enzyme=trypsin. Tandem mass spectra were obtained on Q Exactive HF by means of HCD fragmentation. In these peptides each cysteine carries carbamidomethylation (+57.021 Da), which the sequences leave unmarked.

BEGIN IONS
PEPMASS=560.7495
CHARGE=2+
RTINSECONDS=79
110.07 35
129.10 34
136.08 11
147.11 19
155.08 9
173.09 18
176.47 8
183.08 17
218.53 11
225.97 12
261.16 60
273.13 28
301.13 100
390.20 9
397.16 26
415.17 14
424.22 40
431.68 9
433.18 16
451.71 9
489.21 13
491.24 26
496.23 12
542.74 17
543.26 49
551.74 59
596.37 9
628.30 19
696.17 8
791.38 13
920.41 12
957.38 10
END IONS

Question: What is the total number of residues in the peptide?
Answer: 9 residues.

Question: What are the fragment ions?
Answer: 147.11 (y1 +K), 261.16 (y2 +N), 390.20 (y3 +E), 491.24 (y4 +T), 628.30 (y5 +H), 791.38 (y6 +Y), 920.41 (y7 +E), 496.23 (y8++ +A), 129.10 (y1-H2O), 451.71 (y7-H2O++), 183.08 (b2-H2O), 173.09 (a2), 551.74 (prec-H2O++), 273.13 (internal-YH-CO), 301.13 (internal-YH), 110.07 (Imm-H), 136.08 (Imm-Y)

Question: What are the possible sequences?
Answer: EAEYHTENK (0.99)

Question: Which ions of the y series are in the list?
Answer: y1, y2, y3, y4, y5, y6, y7 and y8.

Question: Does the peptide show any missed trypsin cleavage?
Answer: No, none.